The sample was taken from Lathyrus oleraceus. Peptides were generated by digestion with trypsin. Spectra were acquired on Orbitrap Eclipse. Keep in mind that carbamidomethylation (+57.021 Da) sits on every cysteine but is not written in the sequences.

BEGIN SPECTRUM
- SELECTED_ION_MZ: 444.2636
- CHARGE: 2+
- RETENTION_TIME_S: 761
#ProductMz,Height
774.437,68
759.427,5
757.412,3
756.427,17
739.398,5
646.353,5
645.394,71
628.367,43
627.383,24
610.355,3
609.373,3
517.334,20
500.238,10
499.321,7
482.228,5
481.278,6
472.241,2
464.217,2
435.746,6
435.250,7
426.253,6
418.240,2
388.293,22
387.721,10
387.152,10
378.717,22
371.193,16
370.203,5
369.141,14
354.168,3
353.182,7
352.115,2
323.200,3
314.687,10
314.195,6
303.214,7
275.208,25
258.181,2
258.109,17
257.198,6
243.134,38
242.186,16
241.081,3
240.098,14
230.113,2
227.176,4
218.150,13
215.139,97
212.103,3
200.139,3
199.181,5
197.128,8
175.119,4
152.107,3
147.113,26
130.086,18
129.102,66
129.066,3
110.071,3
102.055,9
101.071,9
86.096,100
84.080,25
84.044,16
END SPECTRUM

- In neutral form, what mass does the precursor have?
  886.513 Da, from (m/z − 1.00728) × 2.

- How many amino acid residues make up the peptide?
  Peptide length = 7 residues.

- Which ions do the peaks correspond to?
  147.113 → y1 +K
275.208 → y2 +K
388.293 → y3 +L
517.334 → y4 +E
645.394 → y5 +Q
323.200 → y5²⁺
774.437 → y6 +E
387.721 → y6²⁺
243.134 → b2 +LE
371.193 → b3 +Q
500.238 → b4 +E
129.102 → y1-H2O
130.086 → y1-NH3
257.198 → y2-H2O
258.181 → y2-NH3
499.321 → y4-H2O
627.383 → y5-H2O
628.367 → y5-NH3
314.195 → y5-H2O²⁺
314.687 → y5-NH3²⁺
756.427 → y6-H2O
757.412 → y6-NH3
378.717 → y6-H2O²⁺
353.182 → b3-H2O
354.168 → b3-NH3
482.228 → b4-H2O
215.139 → a2
472.241 → a4
435.746 → p-NH3²⁺
230.113 → internal-EQ-CO
240.098 → internal-EQ-H2O
242.186 → internal-LK
258.109 → internal-EQ
369.141 → internal-EQE-H2O
387.152 → internal-EQE
84.044 → imm(E-H2O)
84.080 → imm(K-NH3)
86.096 → imm(L/I)
101.071 → imm(Q)
102.055 → imm(E)

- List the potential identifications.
  LEQELKK
Confidence: 99%

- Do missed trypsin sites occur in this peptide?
  Missed sites: 1, after K6.

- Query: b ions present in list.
  b2, b3 and b4.

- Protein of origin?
  Acetyl-coenzyme A carboxylase carboxyl transferase subunit alpha, chloroplastic (ACCA, Q41008, Pisum sativum), residues 691 to 697; it is shared, with other genes numbering 1.

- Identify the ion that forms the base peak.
  You are looking at imm(L/I) at m/z 86.096, which corresponds to the immonium ion of leucine or isoleucine.